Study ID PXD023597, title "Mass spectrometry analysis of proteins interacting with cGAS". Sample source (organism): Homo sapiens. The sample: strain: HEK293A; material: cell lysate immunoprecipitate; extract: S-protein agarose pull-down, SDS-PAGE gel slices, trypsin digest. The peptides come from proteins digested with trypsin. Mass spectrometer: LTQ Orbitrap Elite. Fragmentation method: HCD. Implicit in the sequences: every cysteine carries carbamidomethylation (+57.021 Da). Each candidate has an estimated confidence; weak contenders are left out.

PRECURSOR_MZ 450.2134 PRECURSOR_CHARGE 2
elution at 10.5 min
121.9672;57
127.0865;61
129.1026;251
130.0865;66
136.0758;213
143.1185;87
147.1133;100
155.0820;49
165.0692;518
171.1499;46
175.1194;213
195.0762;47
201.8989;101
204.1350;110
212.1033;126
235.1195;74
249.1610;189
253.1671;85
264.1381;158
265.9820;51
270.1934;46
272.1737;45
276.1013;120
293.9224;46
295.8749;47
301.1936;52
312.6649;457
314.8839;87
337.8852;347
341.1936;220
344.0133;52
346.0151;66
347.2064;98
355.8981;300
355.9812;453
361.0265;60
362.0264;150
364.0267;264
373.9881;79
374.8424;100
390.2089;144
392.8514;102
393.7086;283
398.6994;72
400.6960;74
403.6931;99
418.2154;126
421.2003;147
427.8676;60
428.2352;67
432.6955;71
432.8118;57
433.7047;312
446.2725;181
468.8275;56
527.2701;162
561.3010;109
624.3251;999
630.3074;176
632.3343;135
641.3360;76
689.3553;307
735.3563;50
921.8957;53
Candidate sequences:
* M[Oxidation]QPWHGK, probability 0.98
Precursor mass error: +0.3 ppm
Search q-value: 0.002
Protein match: Cyclic GMP-AMP synthase (CGAS, Q8N884)
Residues: 1-7
Species: Homo sapiens
Observed mass: 898.412 Da
Fragment ions: y1-H2O at 129.1026 | y1-NH3 at 130.0865 | y1 at 147.1133 | y2 at 204.1350 | b2-CH4SO at 212.1033 | y4 2+ at 264.1381 | b2 at 276.1013 | y5 2+ at 312.6649 | y3 at 341.1936 | p-CH4SO 2+ at 418.2154 | internal PWH at 421.2003 | y4 at 527.2701 | y5 at 624.3251 | y6-NH3 at 735.3563